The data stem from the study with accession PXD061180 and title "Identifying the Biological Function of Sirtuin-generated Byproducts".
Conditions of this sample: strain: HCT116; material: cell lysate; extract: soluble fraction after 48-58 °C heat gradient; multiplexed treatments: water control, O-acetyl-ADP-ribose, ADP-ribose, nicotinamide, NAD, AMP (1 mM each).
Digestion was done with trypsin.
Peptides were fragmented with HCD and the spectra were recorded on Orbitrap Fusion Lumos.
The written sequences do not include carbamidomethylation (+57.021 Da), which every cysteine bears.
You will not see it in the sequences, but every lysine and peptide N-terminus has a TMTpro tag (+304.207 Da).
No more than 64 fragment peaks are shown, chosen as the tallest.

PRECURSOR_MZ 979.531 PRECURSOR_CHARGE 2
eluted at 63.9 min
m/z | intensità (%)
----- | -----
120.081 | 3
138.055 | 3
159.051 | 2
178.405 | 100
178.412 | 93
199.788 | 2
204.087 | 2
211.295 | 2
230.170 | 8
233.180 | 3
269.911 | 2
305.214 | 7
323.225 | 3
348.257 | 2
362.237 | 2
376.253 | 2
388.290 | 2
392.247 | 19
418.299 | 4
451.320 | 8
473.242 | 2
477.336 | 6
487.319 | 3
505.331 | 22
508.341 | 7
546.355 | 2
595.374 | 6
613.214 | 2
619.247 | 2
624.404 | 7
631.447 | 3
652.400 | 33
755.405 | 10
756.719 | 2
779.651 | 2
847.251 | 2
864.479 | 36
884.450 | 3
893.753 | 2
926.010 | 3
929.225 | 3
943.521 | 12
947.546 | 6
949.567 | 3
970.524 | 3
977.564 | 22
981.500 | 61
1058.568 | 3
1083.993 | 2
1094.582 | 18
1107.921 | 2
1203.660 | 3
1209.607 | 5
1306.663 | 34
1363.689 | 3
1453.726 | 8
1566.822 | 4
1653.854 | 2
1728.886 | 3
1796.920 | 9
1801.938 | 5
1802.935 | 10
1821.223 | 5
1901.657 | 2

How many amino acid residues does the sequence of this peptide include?
Residue count: 12.

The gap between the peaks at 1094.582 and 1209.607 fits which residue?
Observed difference: 115.025. Matching residue: aspartate (D). Residue mass: 115.027.

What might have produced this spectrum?
SIFPDIPECSGK
Match confidence: very high
Not ruled out: none

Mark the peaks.
120.081 F immonium, 305.214 whole tag, 392.247 b1, 451.320 y1, 473.242 IFPD internal, 477.336 a2, 487.319 b2-H2O, 505.331 b2, 508.341 y2, 595.374 y3, 624.404 a3, 652.400 b3, 755.405 y4, 864.479 b5, 884.450 y5, 949.567 a6, 970.524 prec-H2O 2+, 977.564 b6, 981.500 y6, 1094.582 y7, 1203.660 b8, 1209.607 y8, 1306.663 y9, 1363.689 b9, 1453.726 y10, 1566.822 y11